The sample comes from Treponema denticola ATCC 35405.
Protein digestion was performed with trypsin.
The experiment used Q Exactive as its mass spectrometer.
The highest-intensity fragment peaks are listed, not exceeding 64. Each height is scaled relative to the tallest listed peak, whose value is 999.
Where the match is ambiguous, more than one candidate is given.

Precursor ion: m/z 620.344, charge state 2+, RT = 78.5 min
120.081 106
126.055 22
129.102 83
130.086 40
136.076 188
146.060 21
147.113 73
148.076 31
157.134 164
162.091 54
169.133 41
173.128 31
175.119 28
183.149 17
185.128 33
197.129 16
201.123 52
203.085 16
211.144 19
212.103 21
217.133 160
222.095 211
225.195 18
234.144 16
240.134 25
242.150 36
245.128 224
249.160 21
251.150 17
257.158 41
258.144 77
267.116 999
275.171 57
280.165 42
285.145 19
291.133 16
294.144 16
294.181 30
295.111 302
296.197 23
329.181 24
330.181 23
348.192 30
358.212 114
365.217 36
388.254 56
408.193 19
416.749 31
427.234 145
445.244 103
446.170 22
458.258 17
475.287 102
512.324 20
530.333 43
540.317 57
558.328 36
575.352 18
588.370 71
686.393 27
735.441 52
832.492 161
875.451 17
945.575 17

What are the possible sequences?
MYIPFLSLQK (0.99)

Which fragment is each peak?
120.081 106 imm. F
126.055 22 ?
129.102 83 y1-H2O+
130.086 40 y1-NH3+
136.076 188 imm. Y
146.060 21 ?
147.113 73 y1+
148.076 31 ?
157.134 164 ?
162.091 54 ?
169.133 41 ?
173.128 31 internal-LS-CO
175.119 28 ?
183.149 17 internal-IP-CO
185.128 33 ?
197.129 16 ?
201.123 52 internal-LS
203.085 16 ?
211.144 19 internal-IP
212.103 21 ?
217.133 160 internal-PF-CO
222.095 211 ?
225.195 18 ?
234.144 16 ?
240.134 25 ?
242.150 36 internal-LQ
245.128 224 internal-PF
249.160 21 ?
251.150 17 ?
257.158 41 y2-H2O+
258.144 77 y2-NH3+
267.116 999 a2+
275.171 57 y2+
280.165 42 ?
285.145 19 ?
291.133 16 ?
294.144 16 ?
294.181 30 ?
295.111 302 b2+
296.197 23 ?
329.181 24 internal-SLQ
330.181 23 internal-FLS-H2O
348.192 30 internal-FLS
358.212 114 internal-IPF
365.217 36 ?
388.254 56 y3+
408.193 19 b3+
416.749 31 y7++
427.234 145 ?
445.244 103 internal-PFLS
446.170 22 ?
458.258 17 y4-NH3+
475.287 102 y4+
512.324 20 ?
530.333 43 ?
540.317 57 ?
558.328 36 internal-PFLSL
575.352 18 ?
588.370 71 y5+
686.393 27 ?
735.441 52 y6+
832.492 161 y7+
875.451 17 ?
945.575 17 y8+